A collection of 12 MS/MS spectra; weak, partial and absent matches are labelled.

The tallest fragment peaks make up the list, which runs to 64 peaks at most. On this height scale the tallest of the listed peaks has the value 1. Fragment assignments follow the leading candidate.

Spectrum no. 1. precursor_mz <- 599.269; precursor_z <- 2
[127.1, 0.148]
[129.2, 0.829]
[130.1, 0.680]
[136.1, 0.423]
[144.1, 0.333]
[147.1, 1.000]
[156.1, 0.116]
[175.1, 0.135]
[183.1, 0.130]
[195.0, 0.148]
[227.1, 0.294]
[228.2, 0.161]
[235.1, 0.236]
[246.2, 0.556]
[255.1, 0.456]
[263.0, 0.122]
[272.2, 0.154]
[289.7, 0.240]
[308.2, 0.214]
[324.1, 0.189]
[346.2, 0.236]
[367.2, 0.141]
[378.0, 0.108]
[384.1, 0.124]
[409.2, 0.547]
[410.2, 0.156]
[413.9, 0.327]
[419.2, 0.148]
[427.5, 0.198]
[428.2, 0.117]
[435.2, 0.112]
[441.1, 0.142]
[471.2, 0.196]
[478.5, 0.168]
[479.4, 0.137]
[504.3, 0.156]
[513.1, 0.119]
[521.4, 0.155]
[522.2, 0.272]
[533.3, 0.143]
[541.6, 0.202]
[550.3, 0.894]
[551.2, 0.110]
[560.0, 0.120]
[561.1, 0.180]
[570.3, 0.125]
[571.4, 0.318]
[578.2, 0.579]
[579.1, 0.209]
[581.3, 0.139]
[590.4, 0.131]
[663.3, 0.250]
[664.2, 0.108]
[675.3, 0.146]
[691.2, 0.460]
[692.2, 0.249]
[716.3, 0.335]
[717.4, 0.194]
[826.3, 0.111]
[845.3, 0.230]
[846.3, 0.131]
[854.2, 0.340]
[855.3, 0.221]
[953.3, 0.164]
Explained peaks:
m/z 147.1: y1
m/z 550.3: precursor-H3PO4²⁺
m/z 578.2: b6-H3PO4
m/z 246.2: y2
m/z 409.2: y3
m/z 691.2: b7-H3PO4
m/z 255.1: b3-H3PO4
m/z 136.1: immonium Y
m/z 854.2: b8-H3PO4
m/z 716.3: y6
m/z 522.2: y4
m/z 692.2: b7-H3PO4 M+1
m/z 289.7: b6-H3PO4²⁺
m/z 346.2: b7-H3PO4²⁺
m/z 845.3: y7
m/z 855.3: b8-H3PO4 M+1
m/z 579.1: b6-H3PO4 M+1
m/z 717.4: y6 M+1
m/z 953.3: b9-H3PO4
m/z 504.3: y4-H2O
m/z 410.2: y3 M+1
m/z 127.1: b2-H3PO4
m/z 441.1: b5-H3PO4
m/z 590.4: precursor-H2O²⁺
m/z 846.3: y7 M+1
m/z 384.1: b4-H3PO4
ID: GS[Phospho]QEGHIYVK
Estimated confidence: 0.99
Calculated mass: 1196.5227 Da

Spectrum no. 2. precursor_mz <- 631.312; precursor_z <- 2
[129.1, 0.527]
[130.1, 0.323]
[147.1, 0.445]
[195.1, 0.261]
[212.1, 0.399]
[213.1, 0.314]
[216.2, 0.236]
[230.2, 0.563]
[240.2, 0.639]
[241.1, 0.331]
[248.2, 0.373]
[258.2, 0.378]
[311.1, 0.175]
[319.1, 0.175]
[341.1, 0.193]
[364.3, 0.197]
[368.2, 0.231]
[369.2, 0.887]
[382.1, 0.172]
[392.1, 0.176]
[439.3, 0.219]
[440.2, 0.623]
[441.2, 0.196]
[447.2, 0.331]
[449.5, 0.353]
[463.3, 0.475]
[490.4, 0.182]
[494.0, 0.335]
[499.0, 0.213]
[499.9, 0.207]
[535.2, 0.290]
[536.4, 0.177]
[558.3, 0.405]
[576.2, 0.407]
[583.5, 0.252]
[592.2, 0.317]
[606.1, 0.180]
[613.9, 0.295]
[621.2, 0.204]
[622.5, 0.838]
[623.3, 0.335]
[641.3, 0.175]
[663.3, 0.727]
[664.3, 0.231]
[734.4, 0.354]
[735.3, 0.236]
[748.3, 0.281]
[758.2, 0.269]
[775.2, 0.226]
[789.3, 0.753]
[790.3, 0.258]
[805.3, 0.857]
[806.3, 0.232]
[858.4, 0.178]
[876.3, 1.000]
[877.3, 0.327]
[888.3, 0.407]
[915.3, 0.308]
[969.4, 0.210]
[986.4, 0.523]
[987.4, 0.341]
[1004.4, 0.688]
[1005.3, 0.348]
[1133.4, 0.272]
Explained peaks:
m/z 876.3: y8
m/z 369.2: b3-NH3
m/z 805.3: y7
m/z 622.5: precursor-H2O²⁺
m/z 1004.4: y9
m/z 240.2: b2-H2O
m/z 230.2: a2
m/z 129.1: y1-H2O
m/z 986.4: b9
m/z 147.1: y1
m/z 558.3: b10²⁺ or y10-H2O²⁺
m/z 258.2: b2
m/z 734.4: b7-H3PO4
m/z 1005.3: y9 M+1
m/z 987.4: b9 M+1
m/z 877.3: y8 M+1
m/z 1133.4: y10
m/z 806.3: y7 M+1
m/z 368.2: b3-H2O
m/z 439.3: b4-H2O
m/z 969.4: b9-NH3
m/z 621.2: b5-NH3
m/z 858.4: y8-H2O
m/z 319.1: b6-H3PO4²⁺
ID: KEKAT[Phospho]PPGPEK
Estimated confidence: 0.99
Calculated mass: 1260.6115 Da

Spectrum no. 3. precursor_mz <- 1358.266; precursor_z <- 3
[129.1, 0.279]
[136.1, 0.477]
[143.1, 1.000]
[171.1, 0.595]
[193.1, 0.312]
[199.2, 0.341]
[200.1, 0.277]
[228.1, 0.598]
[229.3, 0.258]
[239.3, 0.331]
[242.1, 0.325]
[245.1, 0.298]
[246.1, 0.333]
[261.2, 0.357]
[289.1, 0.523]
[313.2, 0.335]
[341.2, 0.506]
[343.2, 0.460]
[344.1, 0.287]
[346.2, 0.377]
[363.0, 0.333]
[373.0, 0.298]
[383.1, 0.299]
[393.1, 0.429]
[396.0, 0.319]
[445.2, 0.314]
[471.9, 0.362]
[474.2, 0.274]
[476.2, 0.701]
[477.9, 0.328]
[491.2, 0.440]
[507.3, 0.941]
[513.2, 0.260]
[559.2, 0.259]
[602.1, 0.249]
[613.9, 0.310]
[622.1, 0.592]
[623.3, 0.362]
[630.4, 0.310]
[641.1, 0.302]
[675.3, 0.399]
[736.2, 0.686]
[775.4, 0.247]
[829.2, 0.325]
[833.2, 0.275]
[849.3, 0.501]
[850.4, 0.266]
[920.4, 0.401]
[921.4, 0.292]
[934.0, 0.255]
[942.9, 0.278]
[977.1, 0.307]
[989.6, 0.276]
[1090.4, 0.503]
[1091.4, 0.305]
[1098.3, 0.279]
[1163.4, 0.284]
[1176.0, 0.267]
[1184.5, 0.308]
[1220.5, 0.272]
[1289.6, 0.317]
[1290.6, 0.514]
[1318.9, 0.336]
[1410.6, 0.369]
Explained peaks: none made
ID: not identified

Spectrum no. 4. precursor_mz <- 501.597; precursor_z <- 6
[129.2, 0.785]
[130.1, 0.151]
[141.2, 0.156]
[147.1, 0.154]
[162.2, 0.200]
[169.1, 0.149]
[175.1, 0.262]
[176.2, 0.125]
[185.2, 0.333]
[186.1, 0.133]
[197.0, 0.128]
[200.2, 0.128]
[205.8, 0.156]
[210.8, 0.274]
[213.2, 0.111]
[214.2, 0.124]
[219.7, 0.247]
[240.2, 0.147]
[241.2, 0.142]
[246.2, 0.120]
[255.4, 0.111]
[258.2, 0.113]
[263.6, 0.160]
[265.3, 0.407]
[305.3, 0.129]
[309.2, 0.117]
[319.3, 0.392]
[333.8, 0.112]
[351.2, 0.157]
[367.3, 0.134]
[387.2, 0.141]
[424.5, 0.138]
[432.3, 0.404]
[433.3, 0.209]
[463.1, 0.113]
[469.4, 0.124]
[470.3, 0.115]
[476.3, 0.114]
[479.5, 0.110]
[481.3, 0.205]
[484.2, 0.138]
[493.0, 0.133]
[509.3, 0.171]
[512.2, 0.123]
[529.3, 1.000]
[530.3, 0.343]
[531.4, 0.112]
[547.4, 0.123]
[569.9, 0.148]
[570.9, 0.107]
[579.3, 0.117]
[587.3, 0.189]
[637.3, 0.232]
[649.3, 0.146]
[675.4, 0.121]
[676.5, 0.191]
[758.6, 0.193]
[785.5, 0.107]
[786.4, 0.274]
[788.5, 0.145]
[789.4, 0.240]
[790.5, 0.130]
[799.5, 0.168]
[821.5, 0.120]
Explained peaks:
m/z 529.3: y5
m/z 129.2: a1
m/z 265.3: y5²⁺
m/z 432.3: y4
m/z 319.3: b6²⁺
m/z 530.3: y5 M+1
m/z 175.1: y1
m/z 219.7: b4²⁺
m/z 637.3: b6
m/z 481.3: a5
m/z 509.3: b5
m/z 799.5: b15²⁺
m/z 351.2: b3
m/z 821.5: b8
m/z 333.8: y6²⁺
ID: RGHSAQIAKPIRPGQHPAAS[Phospho]PTHPGTVR
Estimated confidence: 0.80
Next best: RGHSAQIAKPIRPGQHPAASPT[Phospho]HPGTVR (0.15)
Localization is not certain.

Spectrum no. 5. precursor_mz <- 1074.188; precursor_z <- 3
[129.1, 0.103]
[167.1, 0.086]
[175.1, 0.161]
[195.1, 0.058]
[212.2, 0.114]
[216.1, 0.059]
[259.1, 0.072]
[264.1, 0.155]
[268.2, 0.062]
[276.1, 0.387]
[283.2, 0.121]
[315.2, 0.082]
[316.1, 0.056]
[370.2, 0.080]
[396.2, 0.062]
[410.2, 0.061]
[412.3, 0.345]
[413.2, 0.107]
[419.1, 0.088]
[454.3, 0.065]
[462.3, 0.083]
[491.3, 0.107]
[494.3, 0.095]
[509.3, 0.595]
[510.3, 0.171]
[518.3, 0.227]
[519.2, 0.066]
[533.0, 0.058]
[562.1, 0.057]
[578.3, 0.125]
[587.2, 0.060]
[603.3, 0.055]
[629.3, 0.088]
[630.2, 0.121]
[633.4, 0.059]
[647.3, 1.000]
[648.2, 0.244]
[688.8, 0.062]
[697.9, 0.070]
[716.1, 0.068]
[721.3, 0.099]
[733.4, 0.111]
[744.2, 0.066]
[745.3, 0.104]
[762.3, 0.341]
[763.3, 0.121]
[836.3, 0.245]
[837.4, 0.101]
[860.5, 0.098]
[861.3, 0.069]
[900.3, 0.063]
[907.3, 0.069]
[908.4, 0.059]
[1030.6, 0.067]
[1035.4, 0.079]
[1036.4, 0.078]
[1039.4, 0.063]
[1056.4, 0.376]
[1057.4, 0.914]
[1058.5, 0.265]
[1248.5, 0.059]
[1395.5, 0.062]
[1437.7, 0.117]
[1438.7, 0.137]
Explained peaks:
m/z 509.3: y5
m/z 412.3: y4
m/z 836.3: b7
m/z 518.3: b9²⁺
m/z 510.3: y5 M+1
m/z 578.3: y6-H3PO4
m/z 630.2: y12²⁺
m/z 1437.7: a14
m/z 212.2: b3²⁺
m/z 733.4: b14²⁺
m/z 413.2: y4 M+1
m/z 491.3: y5-H2O
m/z 129.1: a1 or y1-H2O
m/z 837.4: b7 M+1
m/z 721.3: b6
m/z 860.5: y9-H3PO4
m/z 494.3: b4
m/z 419.1: b7²⁺
m/z 315.2: y3
m/z 1035.4: b9
m/z 697.9: b13²⁺
m/z 907.3: b8
m/z 454.3: b8²⁺
m/z 268.2: b2-H2O
m/z 1248.5: b12-H2O
ID: REHANIDAQSGSQAPNPSTTISPGKS[Phospho]PPPAK
Estimated confidence: 0.90
Next best: REHANIDAQSGSQAPNPSTTIS[Phospho]PGKSPPPAK (0.05)
Localization is not certain.
Calculated mass: 3219.5310 Da

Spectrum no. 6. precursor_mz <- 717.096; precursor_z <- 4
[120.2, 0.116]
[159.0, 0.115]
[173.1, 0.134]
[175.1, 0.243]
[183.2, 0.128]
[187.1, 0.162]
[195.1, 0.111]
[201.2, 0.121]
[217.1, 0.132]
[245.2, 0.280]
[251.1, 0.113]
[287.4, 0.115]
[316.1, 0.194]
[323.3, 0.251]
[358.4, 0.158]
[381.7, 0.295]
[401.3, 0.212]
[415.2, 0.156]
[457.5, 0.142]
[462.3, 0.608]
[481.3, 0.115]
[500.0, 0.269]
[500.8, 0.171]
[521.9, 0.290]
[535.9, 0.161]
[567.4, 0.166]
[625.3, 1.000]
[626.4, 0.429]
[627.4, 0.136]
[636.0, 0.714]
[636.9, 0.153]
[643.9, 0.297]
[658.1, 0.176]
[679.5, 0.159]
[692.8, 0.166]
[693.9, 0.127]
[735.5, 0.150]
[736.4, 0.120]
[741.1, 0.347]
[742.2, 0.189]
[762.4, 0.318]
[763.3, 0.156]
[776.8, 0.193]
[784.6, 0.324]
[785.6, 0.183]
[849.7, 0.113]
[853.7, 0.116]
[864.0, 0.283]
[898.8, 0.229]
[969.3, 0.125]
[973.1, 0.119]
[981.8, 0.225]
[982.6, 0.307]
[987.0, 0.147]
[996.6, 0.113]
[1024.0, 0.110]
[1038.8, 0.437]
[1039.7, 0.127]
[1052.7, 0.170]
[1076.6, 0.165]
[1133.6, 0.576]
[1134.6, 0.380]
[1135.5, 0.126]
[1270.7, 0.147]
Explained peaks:
m/z 625.3: y5
m/z 636.0: y12²⁺
m/z 462.3: y4
m/z 1133.6: y11
m/z 626.4: y5 M+1
m/z 1134.6: y11 M+1
m/z 741.1: y14²⁺
m/z 762.4: y6
m/z 381.7: y6²⁺
m/z 245.2: y2-NH3
m/z 175.1: y1
m/z 898.8: y17²⁺
m/z 1052.7: b22²⁺
m/z 567.4: y11²⁺ or y16³⁺
m/z 1076.6: y10
m/z 763.3: y6 M+1
m/z 987.0: b21-H2O²⁺
m/z 1270.7: y12
m/z 217.1: b2-H3PO4
m/z 120.2: immonium F
ID: S[Phospho]FGSADALLGAPFAPLHGGGSLHYSLSR
Estimated confidence: 0.75
Next best: SFGS[Phospho]ADALLGAPFAPLHGGGSLHYSLSR (0.20)
Localization is not certain.

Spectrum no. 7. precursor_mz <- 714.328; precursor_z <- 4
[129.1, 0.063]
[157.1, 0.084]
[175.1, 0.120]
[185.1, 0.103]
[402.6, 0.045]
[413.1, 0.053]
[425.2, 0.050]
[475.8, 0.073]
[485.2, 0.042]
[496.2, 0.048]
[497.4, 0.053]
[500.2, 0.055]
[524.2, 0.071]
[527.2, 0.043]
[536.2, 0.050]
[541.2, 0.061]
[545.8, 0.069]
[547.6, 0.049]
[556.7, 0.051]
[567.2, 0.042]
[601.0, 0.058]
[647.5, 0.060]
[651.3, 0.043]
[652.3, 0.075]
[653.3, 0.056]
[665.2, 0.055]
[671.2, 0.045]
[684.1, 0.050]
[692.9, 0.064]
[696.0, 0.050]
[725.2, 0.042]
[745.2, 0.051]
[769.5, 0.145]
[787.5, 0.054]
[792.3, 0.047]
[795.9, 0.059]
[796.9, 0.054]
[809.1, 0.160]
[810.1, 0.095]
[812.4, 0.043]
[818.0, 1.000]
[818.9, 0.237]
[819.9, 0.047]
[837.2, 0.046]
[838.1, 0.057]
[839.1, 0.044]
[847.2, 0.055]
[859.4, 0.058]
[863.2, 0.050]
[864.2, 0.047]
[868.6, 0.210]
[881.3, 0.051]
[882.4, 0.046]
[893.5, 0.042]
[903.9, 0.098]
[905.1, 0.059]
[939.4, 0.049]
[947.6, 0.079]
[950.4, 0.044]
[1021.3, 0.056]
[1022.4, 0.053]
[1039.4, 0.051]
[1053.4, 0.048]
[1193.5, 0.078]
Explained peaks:
m/z 818.0: y15²⁺
m/z 868.6: y16²⁺
m/z 769.5: y14²⁺
m/z 175.1: y1
m/z 185.1: b2
m/z 903.9: y17²⁺
m/z 157.1: a2 or y1-H2O
m/z 947.6: y18²⁺
m/z 1193.5: y11
m/z 652.3: b6
m/z 475.8: b10-H3PO4²⁺
m/z 524.2: b5
m/z 1021.3: b11-H3PO4
m/z 500.2: y4
m/z 413.1: y3
m/z 792.3: b8-H3PO4
m/z 950.4: b10-H3PO4
ID: LAVCHQAS[Phospho]ASATPTSRPYSTGSTSTHR
Estimated confidence: 0.45
Next best: LAVCHQASAS[Phospho]ATPTSRPYSTGSTSTHR (0.40); LAVCHQASASAT[Phospho]PTSRPYSTGSTSTHR (0.10)
Localization is not certain.

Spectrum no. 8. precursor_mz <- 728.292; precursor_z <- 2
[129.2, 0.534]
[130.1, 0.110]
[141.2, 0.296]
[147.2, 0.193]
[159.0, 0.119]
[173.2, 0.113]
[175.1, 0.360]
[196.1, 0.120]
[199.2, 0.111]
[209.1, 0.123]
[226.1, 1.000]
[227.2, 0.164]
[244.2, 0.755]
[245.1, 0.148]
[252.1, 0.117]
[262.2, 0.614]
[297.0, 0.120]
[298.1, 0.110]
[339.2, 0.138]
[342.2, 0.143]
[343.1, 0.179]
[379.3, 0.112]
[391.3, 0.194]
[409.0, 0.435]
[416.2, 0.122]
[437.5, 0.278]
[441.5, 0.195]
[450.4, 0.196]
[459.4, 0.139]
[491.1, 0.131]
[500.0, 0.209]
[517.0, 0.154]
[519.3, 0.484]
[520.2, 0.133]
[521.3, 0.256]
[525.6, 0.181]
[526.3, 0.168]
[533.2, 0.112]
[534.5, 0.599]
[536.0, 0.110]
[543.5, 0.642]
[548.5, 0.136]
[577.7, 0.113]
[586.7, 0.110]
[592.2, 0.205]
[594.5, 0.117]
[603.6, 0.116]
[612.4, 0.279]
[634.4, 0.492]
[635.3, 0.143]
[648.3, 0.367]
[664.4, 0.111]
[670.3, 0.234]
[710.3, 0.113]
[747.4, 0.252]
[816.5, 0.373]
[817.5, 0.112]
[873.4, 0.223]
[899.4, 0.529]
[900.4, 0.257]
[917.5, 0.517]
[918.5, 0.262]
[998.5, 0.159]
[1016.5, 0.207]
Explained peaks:
m/z 244.2: b3-H3PO4
m/z 262.2: y2
m/z 917.5: y8-H3PO4
m/z 634.4: y5
m/z 519.3: y4
m/z 409.0: y7-H3PO4²⁺
m/z 816.5: y7-H3PO4
m/z 175.1: y1 or b2
m/z 918.5: y8-H3PO4 M+1
m/z 747.4: y6
m/z 1016.5: y9-H3PO4
m/z 592.2: b11-H3PO4²⁺ or y10-H3PO4²⁺
m/z 391.3: y3
m/z 147.2: a2
m/z 998.5: y8-NH3
m/z 342.2: b3
m/z 635.3: y5 M+1
m/z 459.4: y8-H3PO4²⁺
m/z 520.2: y4 M+1
m/z 817.5: y7-H3PO4 M+1
ID: SSS[Phospho]VTS[Phospho]IDKESR
Estimated confidence: 0.65
Next best: SS[Phospho]SVTS[Phospho]IDKESR (0.15); S[Phospho]SSVTS[Phospho]IDKESR (0.10)
Localization is not certain.

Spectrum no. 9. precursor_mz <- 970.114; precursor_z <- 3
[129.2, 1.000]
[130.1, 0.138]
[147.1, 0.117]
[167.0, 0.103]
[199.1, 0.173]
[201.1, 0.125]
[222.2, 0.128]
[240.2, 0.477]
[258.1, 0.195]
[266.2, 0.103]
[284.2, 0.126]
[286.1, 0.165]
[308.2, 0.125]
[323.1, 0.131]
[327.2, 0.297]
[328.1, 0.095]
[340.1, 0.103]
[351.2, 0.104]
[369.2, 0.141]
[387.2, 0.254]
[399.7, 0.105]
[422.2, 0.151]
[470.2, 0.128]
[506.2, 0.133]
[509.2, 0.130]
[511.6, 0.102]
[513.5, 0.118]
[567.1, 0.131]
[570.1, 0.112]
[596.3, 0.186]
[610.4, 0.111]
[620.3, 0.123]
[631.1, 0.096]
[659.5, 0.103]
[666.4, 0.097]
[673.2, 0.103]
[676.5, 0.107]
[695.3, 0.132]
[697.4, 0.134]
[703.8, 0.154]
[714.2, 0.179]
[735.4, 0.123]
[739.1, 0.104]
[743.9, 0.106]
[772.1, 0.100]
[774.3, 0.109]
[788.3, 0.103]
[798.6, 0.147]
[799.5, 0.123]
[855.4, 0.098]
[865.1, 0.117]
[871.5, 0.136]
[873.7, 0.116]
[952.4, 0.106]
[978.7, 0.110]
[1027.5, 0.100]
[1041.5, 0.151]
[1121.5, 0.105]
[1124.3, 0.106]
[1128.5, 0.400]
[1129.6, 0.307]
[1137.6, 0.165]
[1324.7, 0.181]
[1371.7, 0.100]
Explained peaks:
m/z 240.2: b2-H2O
m/z 1128.5: y10
m/z 1129.6: y10 M+1
m/z 387.2: b3
m/z 258.1: b2
m/z 596.3: y5
m/z 1324.7: y12
m/z 422.2: y3
m/z 1041.5: y9
m/z 798.6: y7
m/z 369.2: b3-H2O
m/z 697.4: y6
m/z 509.2: y4
m/z 147.1: y1
m/z 743.9: b13-H3PO4²⁺
m/z 1121.5: b10-H3PO4
m/z 399.7: y7²⁺
ID: EKEPTKPLES[Phospho]PTS[Phospho]PVSNETTSSFKK
Estimated confidence: 0.55
Next best: EKEPT[Phospho]KPLESPTS[Phospho]PVSNETTSSFKK (0.20); EKEPTKPLESPT[Phospho]S[Phospho]PVSNETTSSFKK (0.15); EKEPTKPLES[Phospho]PT[Phospho]SPVSNETTSSFKK (0.05)
Localization is not certain.

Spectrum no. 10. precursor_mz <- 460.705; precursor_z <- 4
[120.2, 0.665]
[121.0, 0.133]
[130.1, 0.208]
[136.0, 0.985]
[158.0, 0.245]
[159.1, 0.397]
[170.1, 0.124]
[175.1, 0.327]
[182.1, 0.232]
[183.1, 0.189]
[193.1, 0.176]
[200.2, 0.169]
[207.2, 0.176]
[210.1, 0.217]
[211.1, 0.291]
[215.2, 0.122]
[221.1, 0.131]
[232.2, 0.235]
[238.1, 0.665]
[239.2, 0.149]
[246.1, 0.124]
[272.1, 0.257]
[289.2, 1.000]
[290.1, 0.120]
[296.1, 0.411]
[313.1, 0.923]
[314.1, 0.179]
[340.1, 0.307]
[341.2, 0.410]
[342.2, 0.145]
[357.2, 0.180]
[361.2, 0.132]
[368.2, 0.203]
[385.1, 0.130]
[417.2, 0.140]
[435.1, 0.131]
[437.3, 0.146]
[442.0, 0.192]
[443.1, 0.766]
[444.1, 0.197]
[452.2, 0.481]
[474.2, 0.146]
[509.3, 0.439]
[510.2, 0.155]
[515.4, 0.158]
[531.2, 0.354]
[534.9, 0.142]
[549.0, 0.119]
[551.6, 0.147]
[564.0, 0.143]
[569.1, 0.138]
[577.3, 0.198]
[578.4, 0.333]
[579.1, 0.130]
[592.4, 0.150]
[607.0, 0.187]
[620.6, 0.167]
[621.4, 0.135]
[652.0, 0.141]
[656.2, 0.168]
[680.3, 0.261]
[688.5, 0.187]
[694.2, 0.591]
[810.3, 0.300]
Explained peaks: none made
ID: unknown

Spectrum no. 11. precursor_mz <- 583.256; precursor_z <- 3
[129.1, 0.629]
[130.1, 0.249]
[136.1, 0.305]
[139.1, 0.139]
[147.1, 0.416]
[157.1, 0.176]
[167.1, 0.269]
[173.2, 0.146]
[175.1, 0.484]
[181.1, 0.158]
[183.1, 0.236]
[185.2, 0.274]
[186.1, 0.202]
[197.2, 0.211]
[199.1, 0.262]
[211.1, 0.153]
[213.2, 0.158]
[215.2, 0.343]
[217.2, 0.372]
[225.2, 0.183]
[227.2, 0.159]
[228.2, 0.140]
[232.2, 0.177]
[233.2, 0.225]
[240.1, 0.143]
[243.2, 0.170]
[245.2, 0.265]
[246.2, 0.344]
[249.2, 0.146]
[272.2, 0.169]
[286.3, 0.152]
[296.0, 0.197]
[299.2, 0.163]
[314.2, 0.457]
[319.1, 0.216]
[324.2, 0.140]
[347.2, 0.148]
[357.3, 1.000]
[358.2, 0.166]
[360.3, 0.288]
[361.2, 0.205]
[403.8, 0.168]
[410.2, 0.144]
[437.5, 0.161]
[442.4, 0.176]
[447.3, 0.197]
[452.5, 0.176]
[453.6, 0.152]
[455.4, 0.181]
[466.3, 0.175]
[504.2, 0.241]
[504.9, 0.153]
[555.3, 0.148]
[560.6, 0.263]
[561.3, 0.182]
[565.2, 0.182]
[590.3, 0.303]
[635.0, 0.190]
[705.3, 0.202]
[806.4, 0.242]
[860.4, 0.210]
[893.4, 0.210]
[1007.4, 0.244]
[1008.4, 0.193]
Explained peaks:
m/z 175.1: y1
m/z 217.2: b2
m/z 590.3: y5
m/z 360.3: y3
m/z 245.2: y4²⁺
m/z 1007.4: y9
m/z 806.4: y7
m/z 504.2: y9²⁺
m/z 893.4: y8
m/z 705.3: y6
m/z 447.3: y8²⁺
m/z 1008.4: y9 M+1
m/z 232.2: y2
m/z 157.1: y1-H2O
m/z 403.8: y7²⁺
ID: ESS[Phospho]PFINSTDTEKGR
Estimated confidence: 0.85
Next best: ES[Phospho]SPFINSTDTEKGR (0.10)
Localization is not certain.
Calculated mass: 1746.7462 Da

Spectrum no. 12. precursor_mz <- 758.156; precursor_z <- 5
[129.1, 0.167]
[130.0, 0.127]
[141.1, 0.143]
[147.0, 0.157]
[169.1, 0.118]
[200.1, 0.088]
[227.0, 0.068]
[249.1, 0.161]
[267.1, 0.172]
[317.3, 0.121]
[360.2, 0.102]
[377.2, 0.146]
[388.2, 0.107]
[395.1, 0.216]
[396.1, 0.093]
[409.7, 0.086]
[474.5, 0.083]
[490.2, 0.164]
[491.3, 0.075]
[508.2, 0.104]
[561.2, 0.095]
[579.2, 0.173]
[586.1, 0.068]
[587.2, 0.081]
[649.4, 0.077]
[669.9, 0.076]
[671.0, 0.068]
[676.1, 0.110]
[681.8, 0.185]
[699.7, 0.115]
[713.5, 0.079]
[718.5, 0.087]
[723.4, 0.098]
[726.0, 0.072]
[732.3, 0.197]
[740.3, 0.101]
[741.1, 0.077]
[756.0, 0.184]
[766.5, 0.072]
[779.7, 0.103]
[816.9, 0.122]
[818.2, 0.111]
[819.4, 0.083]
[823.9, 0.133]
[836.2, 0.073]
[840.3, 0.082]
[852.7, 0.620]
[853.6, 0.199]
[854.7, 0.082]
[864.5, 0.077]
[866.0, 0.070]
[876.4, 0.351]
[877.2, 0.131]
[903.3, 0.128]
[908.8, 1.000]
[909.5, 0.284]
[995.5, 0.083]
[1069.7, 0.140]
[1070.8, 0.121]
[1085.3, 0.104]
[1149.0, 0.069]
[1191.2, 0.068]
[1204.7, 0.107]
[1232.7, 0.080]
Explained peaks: none made
ID: unknown

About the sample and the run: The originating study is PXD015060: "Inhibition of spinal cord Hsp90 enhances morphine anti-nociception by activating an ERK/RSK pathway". Derived from Mus musculus. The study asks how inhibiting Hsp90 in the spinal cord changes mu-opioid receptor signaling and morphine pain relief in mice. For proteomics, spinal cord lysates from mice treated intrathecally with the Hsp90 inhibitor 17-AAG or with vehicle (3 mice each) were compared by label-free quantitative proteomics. The mass spectrometer used for acquisition was Orbitrap Fusion Lumos. MS2 resolution: low (0.5 m/z tolerance).